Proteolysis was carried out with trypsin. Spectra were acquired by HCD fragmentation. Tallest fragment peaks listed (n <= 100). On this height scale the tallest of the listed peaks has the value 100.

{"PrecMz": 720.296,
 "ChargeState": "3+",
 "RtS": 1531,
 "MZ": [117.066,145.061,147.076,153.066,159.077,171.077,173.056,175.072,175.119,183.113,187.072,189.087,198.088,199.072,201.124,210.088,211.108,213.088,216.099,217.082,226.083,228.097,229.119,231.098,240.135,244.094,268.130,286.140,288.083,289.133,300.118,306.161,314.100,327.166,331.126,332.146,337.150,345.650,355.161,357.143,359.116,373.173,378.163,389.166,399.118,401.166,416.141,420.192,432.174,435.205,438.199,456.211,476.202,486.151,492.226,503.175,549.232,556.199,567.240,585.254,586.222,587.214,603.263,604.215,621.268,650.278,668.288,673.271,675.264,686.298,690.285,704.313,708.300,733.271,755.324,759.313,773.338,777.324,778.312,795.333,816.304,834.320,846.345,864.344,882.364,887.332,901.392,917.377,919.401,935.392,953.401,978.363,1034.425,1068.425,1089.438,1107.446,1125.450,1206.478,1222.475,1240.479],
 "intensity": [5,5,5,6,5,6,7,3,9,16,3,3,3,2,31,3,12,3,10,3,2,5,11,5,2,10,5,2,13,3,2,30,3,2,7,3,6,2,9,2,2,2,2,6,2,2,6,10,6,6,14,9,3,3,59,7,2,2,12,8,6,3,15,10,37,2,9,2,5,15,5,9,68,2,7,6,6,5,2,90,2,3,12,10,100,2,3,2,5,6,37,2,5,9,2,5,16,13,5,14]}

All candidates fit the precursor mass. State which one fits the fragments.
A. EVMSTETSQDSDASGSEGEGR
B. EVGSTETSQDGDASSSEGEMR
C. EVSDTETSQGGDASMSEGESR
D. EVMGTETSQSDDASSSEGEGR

EVGSTETSQDGDASSSEGEMR, listed as B. Matches (b and y ions) = 2 for A, 20 for B, 10 for C and 2 for D.

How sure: 0.99
Fragment assignments: 882.364 = y8, 795.333 = y7, 708.300 = y6, 492.226 = y4, 953.401 = y9, 621.268 = y5, 201.124 = a2, 306.161 = y2, 1125.450 = y11, 686.298 = b7-H2O, 603.263 = b6, 1240.479 = y12, 288.083 = int(DGD), 1206.478 = b12, 211.108 = b2-H2O, 229.119 = b2, 216.099 = int(SQ), 244.094 = int(QD), 175.119 = y1, 704.313 = b7, 355.161 = b4-H2O, 1068.425 = y10, 456.211 = b5-H2O, 585.254 = b6-H2O, 331.126 = int(SQD), 173.056 = int(DG), 416.141 = int(QDGD), 171.077 = int(ST-H2O), 435.205 = y3, 935.392 = y9-H2O, 432.174 = int(TSQD), 773.338 = b8-H2O, 389.166 = y7-H2O²⁺, 268.130 = b3-H2O, 159.077 = int(AS), 919.401 = b9, 690.285 = y6-H2O, 231.098 = int(TE), 1107.446 = y11-H2O, 145.061 = int(GS), 777.324 = y7-H2O, 1222.475 = y12-H2O, 117.066 = int(GS-CO), 1034.425 = b10, 147.076 = int(SS-CO), 332.146 = int(TET), 901.392 = b9-H2O, 289.133 = y2-NH3, 187.072 = int(DA), 175.072 = int(SS), 217.082 = int(SE), 189.087 = int(ST), 198.088 = int(SQ-H2O), 213.088 = int(TE-H2O), 778.312 = y7-NH3, 373.173 = b4, 345.650 = y6-H2O²⁺, 199.072 = int(SE-H2O), 286.140 = b3